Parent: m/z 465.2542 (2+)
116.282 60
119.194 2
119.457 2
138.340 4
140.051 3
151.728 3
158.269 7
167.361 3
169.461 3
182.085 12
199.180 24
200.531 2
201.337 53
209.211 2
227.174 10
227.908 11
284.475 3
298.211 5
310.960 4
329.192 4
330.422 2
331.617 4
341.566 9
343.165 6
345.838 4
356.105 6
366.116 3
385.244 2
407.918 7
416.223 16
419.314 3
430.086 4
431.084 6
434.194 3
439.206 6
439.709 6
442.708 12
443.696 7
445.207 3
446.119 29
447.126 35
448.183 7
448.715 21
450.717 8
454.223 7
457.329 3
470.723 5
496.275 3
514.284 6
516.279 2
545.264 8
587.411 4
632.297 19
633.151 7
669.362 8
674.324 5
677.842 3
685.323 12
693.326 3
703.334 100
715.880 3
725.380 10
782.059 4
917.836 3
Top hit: LIASESPGR (prob. 99%)
Monoisotopic mass: 928.4978 Da | Error: -4.2 ppm | Bond coverage: 5 of 8 | Protein: Peptidoglycan recognition protein (Q9XTN0) | Protein positions: 166-174 | Organism: Bombyx mori | Measured neutral mass: 928.494 Da | Peptide ends: one end was not made by the enzyme
Identified fragments: y3+ at 329.192, y4+ at 416.223, y5+ at 545.264, y6+ at 632.297, y7+ at 703.334, b2+ at 227.174, b3+ at 298.211, b4+ at 385.244, b5+ at 514.284, y7-H2O+ at 685.323, y7-H2O++ at 343.165, b5-H2O+ at 496.275, a2+ at 199.180

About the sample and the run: The biological source of the sample is Bombyx mori. Protease for the digest: trypsin. Data were collected on LTQ Orbitrap.